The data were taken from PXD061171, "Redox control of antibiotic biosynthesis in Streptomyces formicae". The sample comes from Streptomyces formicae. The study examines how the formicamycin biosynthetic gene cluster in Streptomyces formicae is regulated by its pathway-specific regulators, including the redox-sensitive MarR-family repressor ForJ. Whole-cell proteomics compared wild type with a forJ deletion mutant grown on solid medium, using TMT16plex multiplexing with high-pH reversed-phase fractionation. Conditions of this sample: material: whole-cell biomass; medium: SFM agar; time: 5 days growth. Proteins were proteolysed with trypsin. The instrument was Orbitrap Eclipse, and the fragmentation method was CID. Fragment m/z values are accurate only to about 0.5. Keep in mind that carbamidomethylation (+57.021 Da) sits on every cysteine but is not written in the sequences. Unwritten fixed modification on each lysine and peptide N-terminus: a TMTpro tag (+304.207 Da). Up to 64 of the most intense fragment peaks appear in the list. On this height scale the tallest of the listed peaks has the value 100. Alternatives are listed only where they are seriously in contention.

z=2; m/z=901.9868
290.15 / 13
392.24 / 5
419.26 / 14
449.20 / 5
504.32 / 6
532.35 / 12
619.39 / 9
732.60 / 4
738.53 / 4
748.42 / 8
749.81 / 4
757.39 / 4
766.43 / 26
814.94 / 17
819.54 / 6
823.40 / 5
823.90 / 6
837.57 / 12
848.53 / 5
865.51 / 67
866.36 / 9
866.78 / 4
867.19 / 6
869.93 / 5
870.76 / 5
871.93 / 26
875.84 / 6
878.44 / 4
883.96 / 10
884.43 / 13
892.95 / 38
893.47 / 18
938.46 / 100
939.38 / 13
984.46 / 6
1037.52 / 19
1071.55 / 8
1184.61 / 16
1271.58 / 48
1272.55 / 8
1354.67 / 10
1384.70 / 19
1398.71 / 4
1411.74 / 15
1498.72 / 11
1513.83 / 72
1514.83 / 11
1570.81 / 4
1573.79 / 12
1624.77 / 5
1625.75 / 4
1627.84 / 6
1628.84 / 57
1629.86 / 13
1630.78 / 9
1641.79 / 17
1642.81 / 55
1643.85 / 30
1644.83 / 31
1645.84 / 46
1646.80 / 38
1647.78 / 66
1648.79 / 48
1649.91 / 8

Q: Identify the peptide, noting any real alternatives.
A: SGPWSFKDDR, very high, 99%

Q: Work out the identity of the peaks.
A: y2 = 290.15; y4 = 837.57; y5 = 984.46; y6 = 1071.55; y8 = 1354.67; y9 = 1411.74; b1 = 392.24; b2 = 449.20; b4 = 732.60; b7 = 1398.71; b8 = 1513.83; b8²⁺ = 757.39; b9 = 1628.84; b9²⁺ = 814.94; parent-H2O²⁺ = 892.95; b8 13C = 1514.83; b9 13C = 1629.86